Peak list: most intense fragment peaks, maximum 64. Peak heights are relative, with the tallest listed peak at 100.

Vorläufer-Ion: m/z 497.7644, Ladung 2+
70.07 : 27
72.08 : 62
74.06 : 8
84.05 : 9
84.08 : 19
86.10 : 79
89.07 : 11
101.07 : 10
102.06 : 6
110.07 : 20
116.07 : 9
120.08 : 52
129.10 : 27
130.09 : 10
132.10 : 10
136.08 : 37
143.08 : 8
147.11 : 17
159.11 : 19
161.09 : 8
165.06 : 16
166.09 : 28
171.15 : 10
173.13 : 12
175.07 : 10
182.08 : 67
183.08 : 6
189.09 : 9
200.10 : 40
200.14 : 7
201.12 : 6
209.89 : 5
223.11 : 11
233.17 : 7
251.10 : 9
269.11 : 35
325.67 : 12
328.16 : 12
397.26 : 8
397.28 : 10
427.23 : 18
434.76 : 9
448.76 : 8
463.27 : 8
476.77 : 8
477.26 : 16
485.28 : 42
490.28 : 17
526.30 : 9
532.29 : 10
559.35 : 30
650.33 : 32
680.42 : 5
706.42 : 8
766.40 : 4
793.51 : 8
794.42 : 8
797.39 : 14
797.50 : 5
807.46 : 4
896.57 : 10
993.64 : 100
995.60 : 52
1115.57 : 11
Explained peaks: 182.08: y1+ | 269.11: y2+ | 200.10: b2+ | 328.16: b3+ | 427.23: b4+ | 526.30: b5+ | 251.10: y2-H2O+ | 183.08: b2-NH3+ | 72.08: imm. V | 84.05: imm. Q-NH3 | 86.10: imm. L/I | 101.07: imm. Q | 136.08: imm. Y
Candidate peptides:
- AQQVVLSSY	99%
Mods: none
Molecular formula: C44H71N11O15
Precursor mass error: +1.1 ppm
Explained intensity: 33%
Cleavages seen: 6 of 8
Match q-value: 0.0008
Source protein: Methylosome protein WDR77 (WDR77, Q9BQA1)
Order not fixed by the main ion series: A1-Q2, L6-S7

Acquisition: The biological source of the sample is Homo sapiens. Conditions of this sample: material: ovarian tumor tissue; clinical group: high-grade serous ovarian carcinoma; extract: MHC class I immunoprecipitated peptides (W6/32). The analysis was done without digesting the sample with a protease. Run on Q Exactive HF.